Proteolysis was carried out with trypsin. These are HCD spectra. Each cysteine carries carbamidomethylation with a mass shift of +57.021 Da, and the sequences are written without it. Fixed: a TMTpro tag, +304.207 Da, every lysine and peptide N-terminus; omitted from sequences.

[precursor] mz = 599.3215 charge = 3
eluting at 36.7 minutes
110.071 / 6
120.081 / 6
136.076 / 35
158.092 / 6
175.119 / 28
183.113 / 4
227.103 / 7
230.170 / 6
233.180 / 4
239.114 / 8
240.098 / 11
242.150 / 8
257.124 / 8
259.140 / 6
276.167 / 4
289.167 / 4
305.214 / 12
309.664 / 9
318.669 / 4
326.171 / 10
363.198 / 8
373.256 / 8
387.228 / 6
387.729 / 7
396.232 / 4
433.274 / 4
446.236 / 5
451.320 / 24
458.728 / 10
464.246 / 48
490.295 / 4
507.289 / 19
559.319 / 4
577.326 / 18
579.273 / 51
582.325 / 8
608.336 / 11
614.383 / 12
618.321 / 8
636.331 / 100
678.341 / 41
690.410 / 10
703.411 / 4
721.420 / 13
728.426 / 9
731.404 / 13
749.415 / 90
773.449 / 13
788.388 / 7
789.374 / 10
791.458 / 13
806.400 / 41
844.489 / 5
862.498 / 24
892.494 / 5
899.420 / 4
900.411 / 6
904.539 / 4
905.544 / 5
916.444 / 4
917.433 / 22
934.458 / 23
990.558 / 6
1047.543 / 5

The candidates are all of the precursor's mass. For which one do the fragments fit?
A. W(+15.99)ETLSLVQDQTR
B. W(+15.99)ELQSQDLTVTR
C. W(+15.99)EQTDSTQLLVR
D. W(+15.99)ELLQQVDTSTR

D, i.e. W(+15.99)ELLQQVDTSTR. b and y ions matched to peaks: 4 for A, 6 for B, 3 for C and 14 for D.

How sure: 90%
Peak assignments:
y1-NH3: 158.092
y1: 175.119
int(LQ): 242.150
int(QQ): 257.124
y2-NH3: 259.140
y2: 276.167
whole tag: 305.214
y3: 363.198
y4-H2O: 446.236
y8-H2O++: 458.728
y4: 464.246
b1: 507.289
y5: 579.273
a2: 608.336
b2-H2O: 618.321
b2: 636.331
y6: 678.341
a3: 721.420
b3-H2O: 731.404
b3: 749.415
y7-H2O: 788.388
y7-NH3: 789.374
y7: 806.400
b4-H2O: 844.489
b4: 862.498
y8-H2O: 916.444
y8-NH3: 917.433
y8: 934.458
b5: 990.558
y9: 1047.543